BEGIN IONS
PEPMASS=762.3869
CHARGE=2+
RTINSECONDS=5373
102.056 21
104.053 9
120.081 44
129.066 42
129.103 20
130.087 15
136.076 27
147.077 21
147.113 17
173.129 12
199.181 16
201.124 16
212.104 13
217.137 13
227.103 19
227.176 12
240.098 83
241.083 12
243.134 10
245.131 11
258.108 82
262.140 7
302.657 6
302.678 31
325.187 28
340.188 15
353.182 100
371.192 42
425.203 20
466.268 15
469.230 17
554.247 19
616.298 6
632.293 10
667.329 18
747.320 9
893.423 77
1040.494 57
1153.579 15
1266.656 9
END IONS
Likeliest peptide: EQLIFPEIEYDK [low]; else EQIIFPEIEYDK [low]
Mass alone cannot separate the I and L versions.
Measured neutral mass: 1522.759 Da
Peak assignments under the best match: y1 at 147.113 | y2 at 262.140 | y3 at 425.203 | y4 at 554.247 | y5 at 667.329 | y7 at 893.423 | y8 at 1040.494 | y9 at 1153.579 | y10 at 1266.656 | b2 at 258.108 | b3 at 371.192 | y1-H2O at 129.103 | y1-NH3 at 130.087 | b2-H2O at 240.098 | b2-NH3 at 241.083 | b3-H2O at 353.182 | b4-H2O at 466.268 | a1 at 102.056 | internal LI-CO at 199.181 | internal PE at 227.103 | internal LI at 227.176 | internal EI at 243.134 | internal PEI at 340.188 | internal PEIE at 469.230 | internal PEIEY at 632.293 | internal PEIEYD at 747.320 | F immonium at 120.081 | Y immonium at 136.076

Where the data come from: Methodological study of metaproteomics on mouse faeces, assessing sample preparation (with or without low speed centrifugation to remove debris) and data analysis strategies such as metagenome-derived versus single-organism databases and one- versus two-step searches. Metaproteome results are compared with metagenome taxonomy and function. Experimental condition: organism: mouse gut metagenome; material: faeces. The sample was digested using trypsin. Instrument: Q Exactive HF; fragmentation: HCD.